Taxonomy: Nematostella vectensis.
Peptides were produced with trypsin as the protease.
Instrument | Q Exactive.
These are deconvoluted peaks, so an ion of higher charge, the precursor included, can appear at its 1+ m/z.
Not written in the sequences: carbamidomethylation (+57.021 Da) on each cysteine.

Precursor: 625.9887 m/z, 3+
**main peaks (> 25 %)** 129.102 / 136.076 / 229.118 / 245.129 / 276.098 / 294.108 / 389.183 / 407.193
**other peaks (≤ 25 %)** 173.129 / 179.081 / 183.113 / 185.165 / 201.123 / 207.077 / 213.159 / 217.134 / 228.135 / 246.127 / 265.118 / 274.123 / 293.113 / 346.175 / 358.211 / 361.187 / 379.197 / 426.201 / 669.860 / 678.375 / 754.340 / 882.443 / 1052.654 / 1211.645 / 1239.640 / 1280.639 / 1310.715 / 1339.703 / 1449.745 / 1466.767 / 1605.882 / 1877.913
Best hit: KFDFTDKPFIVQYEV [good]
Modifications: none; Monoisotopic mass: 1874.9455 Da; Backbone bonds with an ion: 5 of 14; Protein's organism: Nematostella vectensis; Cleavage: one end was not made by the enzyme
Explained peaks:
mz,ion
754.34,b6
882.44,b7
1239.64,b10
669.86,b11²⁺
1466.77,b12
229.12,y2-H2O
1449.75,b12-NH3
1211.65,a10
358.21,int. PFI
136.08,immonium Y